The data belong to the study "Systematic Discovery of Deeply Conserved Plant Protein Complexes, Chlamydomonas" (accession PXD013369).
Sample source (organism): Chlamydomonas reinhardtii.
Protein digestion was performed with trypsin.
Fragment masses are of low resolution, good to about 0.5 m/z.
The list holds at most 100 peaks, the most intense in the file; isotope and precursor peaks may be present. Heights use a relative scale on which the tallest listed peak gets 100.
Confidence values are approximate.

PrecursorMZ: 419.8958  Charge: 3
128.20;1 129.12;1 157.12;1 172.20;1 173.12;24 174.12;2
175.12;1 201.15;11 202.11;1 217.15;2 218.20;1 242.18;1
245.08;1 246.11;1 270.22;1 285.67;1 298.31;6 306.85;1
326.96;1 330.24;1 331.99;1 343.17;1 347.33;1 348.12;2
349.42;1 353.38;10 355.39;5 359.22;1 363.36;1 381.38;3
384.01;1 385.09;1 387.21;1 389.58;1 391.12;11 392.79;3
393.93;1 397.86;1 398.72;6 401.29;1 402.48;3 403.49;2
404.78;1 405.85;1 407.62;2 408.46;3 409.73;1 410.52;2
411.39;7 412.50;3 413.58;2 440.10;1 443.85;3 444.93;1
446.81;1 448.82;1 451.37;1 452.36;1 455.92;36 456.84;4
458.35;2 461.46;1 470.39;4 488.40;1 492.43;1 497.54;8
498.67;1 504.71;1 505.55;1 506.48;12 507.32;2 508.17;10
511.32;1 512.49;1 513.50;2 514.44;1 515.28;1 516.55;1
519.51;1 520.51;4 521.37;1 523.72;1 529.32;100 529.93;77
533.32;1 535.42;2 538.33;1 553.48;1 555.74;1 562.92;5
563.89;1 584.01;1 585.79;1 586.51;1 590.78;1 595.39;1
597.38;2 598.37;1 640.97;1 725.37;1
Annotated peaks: {"173.12": "a2", "201.15": "b2", "353.38": "y9+++", "355.39": "y6++", "391.12": "y10+++", "455.92": "y8++", "506.48": "b9++", "529.32": "y9++"}
Putative peptide: SLM[Oxidation]SNPLRPAR
Match probability: 0.98
Competing matches: none found
Formula: C52H92N18O16S | Calculated mass: 1256.6659 Da | Precursor mass error: -0.3 ppm | Intensity explained: 49% | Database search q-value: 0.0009 | Observed mass: 1256.666 Da | Order taken from the database: S4-N5, P6-P9, A10-R11